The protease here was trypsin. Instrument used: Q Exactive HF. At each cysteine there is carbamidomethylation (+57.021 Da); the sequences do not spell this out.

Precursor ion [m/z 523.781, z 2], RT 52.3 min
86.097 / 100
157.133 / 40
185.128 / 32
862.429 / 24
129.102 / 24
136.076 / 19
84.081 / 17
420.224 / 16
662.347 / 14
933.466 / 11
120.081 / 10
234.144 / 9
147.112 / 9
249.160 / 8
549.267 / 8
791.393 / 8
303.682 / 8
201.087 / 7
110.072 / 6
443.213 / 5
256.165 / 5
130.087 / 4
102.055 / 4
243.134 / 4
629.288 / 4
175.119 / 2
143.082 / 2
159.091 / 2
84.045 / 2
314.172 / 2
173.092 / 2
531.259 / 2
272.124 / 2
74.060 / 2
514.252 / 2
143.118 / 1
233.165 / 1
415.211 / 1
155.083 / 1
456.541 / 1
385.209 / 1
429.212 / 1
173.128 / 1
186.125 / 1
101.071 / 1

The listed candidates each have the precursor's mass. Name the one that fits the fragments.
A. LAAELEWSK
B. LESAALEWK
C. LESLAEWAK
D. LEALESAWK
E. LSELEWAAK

A = LAAELEWSK. For the b and y ions, the match counts are 11 for A, 3 for B, 3 for C, 4 for D and 2 for E.

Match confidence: 99%
What each peak is: 84.045 Imm-E-H2O, 84.081 Imm-K-NH3, 86.097 Imm-L/I, 102.055 Imm-E, 129.102 y1-H2O, 130.087 y1-NH3, 143.082 internal-AA, 147.112 y1, 157.133 a2, 159.091 Imm-W, 173.092 internal-AE-CO, 185.128 b2, 201.087 internal-AE, 234.144 y2, 243.134 internal-EL, 256.165 b3, 272.124 internal-AAE, 314.172 internal-AEL, 385.209 b4, 420.224 y3, 429.212 internal-LEW, 443.213 internal-AELE, 531.259 y4-H2O, 549.267 y4, 662.347 y5, 791.393 y6, 862.429 y7, 933.466 y8